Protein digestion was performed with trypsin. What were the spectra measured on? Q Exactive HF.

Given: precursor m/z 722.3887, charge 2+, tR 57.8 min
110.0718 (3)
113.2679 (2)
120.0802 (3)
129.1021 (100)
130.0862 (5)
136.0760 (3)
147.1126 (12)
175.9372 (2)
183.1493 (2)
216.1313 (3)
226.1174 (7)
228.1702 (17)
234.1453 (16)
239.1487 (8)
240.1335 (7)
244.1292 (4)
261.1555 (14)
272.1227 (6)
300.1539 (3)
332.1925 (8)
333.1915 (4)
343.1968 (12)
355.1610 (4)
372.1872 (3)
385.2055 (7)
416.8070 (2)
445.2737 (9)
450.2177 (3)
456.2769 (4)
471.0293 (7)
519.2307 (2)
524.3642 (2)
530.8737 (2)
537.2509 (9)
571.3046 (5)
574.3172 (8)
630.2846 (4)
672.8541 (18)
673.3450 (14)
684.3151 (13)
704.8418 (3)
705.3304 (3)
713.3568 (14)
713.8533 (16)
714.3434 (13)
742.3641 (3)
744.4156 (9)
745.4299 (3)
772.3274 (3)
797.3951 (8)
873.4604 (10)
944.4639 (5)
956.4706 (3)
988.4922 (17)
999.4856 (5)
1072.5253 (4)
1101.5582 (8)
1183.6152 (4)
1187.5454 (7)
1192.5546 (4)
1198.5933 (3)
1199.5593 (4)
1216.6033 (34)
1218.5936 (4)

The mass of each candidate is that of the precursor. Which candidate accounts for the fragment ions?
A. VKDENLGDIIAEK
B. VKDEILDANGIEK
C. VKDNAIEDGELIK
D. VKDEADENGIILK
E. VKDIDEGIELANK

VKDIDEGIELANK, labeled E.

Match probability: 99%
Interpreted peaks:
| m/z | ion |
|---|---|
| 129.1021 | y1-H2O |
| 1216.6033 | y11 |
| 672.8541 | y12++ |
| 228.1702 | b2 |
| 988.4922 | y9 |
| 261.1555 | y2 |
| 343.1968 | b3 |
| 147.1126 | y1 |
| 873.4604 | y8 |
| 445.2737 | y4 |
| 744.4156 | y7 |
| 1101.5582 | y10 |
| 574.3172 | y5 |
| 332.1925 | y3 |
| 571.3046 | b5 |
| 130.0862 | y1-NH3 |
| 999.4856 | b9 |
| 244.1292 | y2-NH3 |
| 1183.6152 | b11 |
| 1199.5593 | y11-NH3 |
| 456.2769 | b4 |
| 1198.5933 | y11-H2O |
| 300.1539 | internal-EGI |